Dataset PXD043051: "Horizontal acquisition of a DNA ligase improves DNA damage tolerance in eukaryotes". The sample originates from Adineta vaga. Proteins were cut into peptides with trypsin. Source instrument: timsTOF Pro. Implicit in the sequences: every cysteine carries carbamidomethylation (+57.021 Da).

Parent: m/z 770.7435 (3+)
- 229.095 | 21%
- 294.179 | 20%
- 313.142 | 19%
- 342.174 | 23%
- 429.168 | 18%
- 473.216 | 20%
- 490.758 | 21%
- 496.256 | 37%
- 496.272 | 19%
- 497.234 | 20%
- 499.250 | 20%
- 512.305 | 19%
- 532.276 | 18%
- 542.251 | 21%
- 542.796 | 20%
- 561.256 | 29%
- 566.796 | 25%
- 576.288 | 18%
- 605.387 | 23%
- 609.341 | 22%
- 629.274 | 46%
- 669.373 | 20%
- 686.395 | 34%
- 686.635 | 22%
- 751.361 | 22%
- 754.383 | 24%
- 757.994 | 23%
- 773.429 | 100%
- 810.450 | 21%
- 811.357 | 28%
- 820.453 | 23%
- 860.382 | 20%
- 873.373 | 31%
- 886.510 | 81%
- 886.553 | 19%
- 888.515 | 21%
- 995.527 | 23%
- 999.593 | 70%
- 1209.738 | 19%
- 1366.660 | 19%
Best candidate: NNLMSPTDIDPILISNLQGVR
Estimated confidence: probable, 90%
Modified residues: none; Bond coverage: 9 of 20; Neutral mass: 2309.209 Da
What each peak is: 229.095 (b2+), 342.174 (b3+), 473.216 (b4+), 669.373 (y6-NH3+), 686.395 (y6+), 773.429 (y7+), 873.373 (b8+), 886.510 (y8+), 999.593 (y9+), 1209.738 (y11+)